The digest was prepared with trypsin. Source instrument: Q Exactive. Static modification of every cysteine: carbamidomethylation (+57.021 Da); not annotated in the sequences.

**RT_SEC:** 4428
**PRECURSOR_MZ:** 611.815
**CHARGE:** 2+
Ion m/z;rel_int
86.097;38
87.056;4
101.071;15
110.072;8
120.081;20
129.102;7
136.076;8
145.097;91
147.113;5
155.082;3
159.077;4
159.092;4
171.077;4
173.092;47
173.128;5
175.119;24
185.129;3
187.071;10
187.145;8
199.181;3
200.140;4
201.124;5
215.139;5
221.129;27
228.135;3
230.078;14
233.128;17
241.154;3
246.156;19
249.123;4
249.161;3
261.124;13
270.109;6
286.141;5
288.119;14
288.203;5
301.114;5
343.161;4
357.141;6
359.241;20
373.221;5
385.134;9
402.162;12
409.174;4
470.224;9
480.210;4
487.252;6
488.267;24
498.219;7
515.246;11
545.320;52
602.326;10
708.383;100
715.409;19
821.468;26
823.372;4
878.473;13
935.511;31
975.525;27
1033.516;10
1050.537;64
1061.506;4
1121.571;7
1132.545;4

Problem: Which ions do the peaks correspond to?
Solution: 86.097: L/I immonium, 87.056: N immonium, 136.076: Y immonium, 145.097: a2, 155.082: b2-H2O, 159.077: int. AD-CO, 159.092: W immonium, 173.092: b2, 175.119: y1, 185.129: int. LA, 187.071: int. AD, 200.140: int. NL-CO, 228.135: int. NL, 230.078: int. DN, 246.156: y2, 270.109: b3-H2O, 288.119: b3, 301.114: int. ADN, 343.161: int. DNL, 359.241: y3, 385.134: b4-NH3, 402.162: b4, 487.252: a5, 498.219: b5-NH3, 515.246: b5, 545.320: y4, 708.383: y5, 821.468: y6, 935.511: y7, 1033.516: y8-NH3, 1050.537: y8, 1121.571: y9

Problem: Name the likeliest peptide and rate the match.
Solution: TADNLYWLAR
Estimated confidence: confident, 99%
Alternatives: none

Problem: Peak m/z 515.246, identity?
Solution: The ion at m/z 515.246 is b5, corresponding to the first 5 residues (TADNL), charge 1+.

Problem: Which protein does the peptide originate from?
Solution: DUF403 domain-containing protein (LMG27198_40160, A0A9W6GXW6, Methylocystis echinoides), residues 51 to 60 (other genes whose proteins hold it: 2).

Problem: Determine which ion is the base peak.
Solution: That's y5 at m/z 708.383, in other words the last 5 residues (YWLAR), charge 1+.